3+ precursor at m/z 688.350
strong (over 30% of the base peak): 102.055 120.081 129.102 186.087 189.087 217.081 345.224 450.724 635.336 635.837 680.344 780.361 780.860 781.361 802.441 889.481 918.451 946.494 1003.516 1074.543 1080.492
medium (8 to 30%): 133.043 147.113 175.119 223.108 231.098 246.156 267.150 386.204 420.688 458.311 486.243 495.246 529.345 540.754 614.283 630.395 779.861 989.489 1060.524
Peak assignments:
| m/z | ion |
|---|---|
| 175.119 | y1 |
| 246.156 | y2 |
| 345.224 | y3 |
| 458.311 | y4 |
| 529.345 | y5 |
| 630.395 | y6 |
| 802.441 | y8 |
| 889.481 | y9 |
| 946.494 | y10 |
| 1003.516 | y11 |
| 1074.543 | y12 |
| 918.451 | b10 |
| 989.489 | b11 |
| 495.246 | b11²⁺ |
| 1060.524 | b12 |
| 386.204 | b9-H2O²⁺ |
| 450.724 | b10-H2O²⁺ |
| 486.243 | b11-H2O²⁺ |
| 186.087 | int. AGG |
| 231.098 | int. TE |
| 102.055 | Imm-E |
Peptide call: KSAGSGTVTEAAGGSN[Deamidated]GTALVAR
Probability: 0.95
PTMs: deamidation on N16 | Formula: C83H143N27O34 | Explained intensity: 50% | Bonds covered: 12 of 22 | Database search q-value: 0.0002 | From protein: NAD(P)-binding domain-containing protein (AXG93_960s1210, A0A176VIE5) | Protein positions: 146-168 | Neutral mass: 2062.028 Da | Residues the ladder does not order: K1-E10, N16-G17

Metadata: The specimen is from Marchantia polymorpha. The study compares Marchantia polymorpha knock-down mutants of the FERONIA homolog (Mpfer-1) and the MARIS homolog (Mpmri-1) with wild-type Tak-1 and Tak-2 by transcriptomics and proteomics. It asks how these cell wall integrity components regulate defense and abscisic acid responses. Sample conditions: run type: fraction series; material: thallus with rhizoids; pooled conditions: Tak-1, Tak-2, Mpfer-1, Mpmri-1; extract: strong cation exchange fractionation; fraction: SCX fraction 7. Protein digestion was performed with trypsin. The measurements used Q Exactive Plus as the mass spectrometer and HCD for fragmentation.